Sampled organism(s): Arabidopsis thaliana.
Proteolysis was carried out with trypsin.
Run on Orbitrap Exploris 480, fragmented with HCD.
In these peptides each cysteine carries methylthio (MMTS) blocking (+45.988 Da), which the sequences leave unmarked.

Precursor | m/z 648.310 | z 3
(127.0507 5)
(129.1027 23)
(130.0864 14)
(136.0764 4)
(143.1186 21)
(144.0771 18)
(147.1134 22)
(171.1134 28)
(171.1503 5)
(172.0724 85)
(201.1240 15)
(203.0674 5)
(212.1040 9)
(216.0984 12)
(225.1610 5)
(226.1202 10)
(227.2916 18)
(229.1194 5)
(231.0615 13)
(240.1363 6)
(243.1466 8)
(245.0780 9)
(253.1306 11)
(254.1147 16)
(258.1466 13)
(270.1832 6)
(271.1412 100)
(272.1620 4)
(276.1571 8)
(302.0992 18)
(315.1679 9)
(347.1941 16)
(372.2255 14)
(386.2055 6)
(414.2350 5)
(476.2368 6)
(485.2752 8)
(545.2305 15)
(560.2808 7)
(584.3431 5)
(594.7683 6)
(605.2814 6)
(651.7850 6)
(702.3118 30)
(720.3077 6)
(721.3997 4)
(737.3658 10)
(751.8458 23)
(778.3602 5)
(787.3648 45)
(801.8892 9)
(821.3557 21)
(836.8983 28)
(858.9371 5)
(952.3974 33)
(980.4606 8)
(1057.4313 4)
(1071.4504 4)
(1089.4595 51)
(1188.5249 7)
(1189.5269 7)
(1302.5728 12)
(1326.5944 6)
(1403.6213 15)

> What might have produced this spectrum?
NGVVAVTNVHMTDEEAEK (high)

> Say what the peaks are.
271.1412 [b3+], 172.0724 [b2+], 1089.4595 [y9+], 787.3648 [y14++], 952.3974 [y8+], 702.3118 [y12++], 836.8983 [y15++], 171.1134 [int(VA)], 751.8458 [y13++], 129.1027 [y1-H2O+], 147.1134 [y1+], 821.3557 [y7+], 143.1186 [int(VA-CO)], 144.0771 [a2+], 347.1941 [y3+], 254.1147 [b3-NH3+], 1403.6213 [y12+], 545.2305 [y9++], 201.1240 [int(VT)], 130.0864 [y1-NH3+], 258.1466 [y2-H2O+], 216.0984 [int(TN)], 1302.5728 [y11+], 253.1306 [b3-H2O+], 245.0780 [int(DE)], 315.1679 [int(VTN)], 243.1466 [a3+], 276.1571 [y2+], 1189.5269 [y10+ M+1], 1188.5249 [y10+], 594.7683 [y10++], 386.2055 [int(AVTN)], 651.7850 [y11++], 720.3077 [y6+], 476.2368 [y4+], 605.2814 [y5+], 270.1832 [int(VVA)], 778.3602 [y14-H2O++], 414.2350 [int(VTNV)], 1071.4504 [y9-H2O+], 272.1620 [int(AVT)]